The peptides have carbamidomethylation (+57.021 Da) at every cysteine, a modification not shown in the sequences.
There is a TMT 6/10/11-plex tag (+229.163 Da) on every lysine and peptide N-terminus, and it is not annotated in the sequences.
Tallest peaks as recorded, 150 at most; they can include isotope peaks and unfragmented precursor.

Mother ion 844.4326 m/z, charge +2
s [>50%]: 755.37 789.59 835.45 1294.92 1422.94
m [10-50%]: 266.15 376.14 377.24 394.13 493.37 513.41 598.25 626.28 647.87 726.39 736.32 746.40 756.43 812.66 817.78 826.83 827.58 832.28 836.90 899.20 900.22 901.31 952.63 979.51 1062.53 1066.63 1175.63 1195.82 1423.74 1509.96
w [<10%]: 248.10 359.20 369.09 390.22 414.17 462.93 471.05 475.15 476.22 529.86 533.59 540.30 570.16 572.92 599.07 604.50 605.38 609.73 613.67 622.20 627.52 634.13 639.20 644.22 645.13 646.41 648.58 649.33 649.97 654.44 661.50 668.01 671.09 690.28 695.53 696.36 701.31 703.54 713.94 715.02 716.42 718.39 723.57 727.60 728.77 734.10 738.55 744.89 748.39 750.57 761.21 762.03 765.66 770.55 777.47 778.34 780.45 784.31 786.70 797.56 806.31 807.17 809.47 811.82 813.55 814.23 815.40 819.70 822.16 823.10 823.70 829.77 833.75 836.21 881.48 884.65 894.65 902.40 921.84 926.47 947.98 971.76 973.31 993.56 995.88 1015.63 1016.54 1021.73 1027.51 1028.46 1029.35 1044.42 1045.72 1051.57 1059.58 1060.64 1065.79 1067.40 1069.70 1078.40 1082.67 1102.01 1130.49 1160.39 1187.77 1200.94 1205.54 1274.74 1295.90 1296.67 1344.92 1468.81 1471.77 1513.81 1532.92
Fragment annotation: y2 +SC = 266.15; y3 +Q = 394.13; y4 +V = 493.37; y5 +E = 622.20; y6 +N = 736.32; y7 +Y = 899.20; y8 +Y = 1062.53; y9 +L = 1175.63; y10 +V = 1274.74; b3 +ALV = 513.41; b4 +L = 626.28; b5 +Y = 789.59; b6 +Y = 952.63; b7 +N = 1066.63; b8 +E = 1195.82; b9 +V = 1294.92; b10 +Q = 1422.94; b11 +S = 1509.96; y2-H2O = 248.10; y3-H2O = 376.14; y6-H2O = 718.39; y7-H2O = 881.48; precursor-H2O++ = 835.45; y7 isotope = 900.22; b9 isotope = 1295.90; b10 isotope = 1423.74
Top candidate: ALVLYYNEVQSC
Chance of being right: 99%
Chemical formula: C73[13C]4H119N16[15N]O23S
Calculated mass: 1686.8490 Da
Precursor error: +1.0 ppm
Bonds covered: 10 of 11
Source protein: HECT E3 ubiquitin ligase (PAPYR_11101, A0ABQ8U8Q8)
Taxon: Paratrimastix pyriformis
Neutral mass: 1686.851 Da
Residues the ladder does not order: A1-L2

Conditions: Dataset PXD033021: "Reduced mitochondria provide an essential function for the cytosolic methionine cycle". Species: Paratrimastix pyriformis. The enzyme used for digestion was trypsin. Recorded with CID fragmentation (instrument: Orbitrap Fusion). Low-resolution MS/MS; allow 0.5 m/z on fragment masses.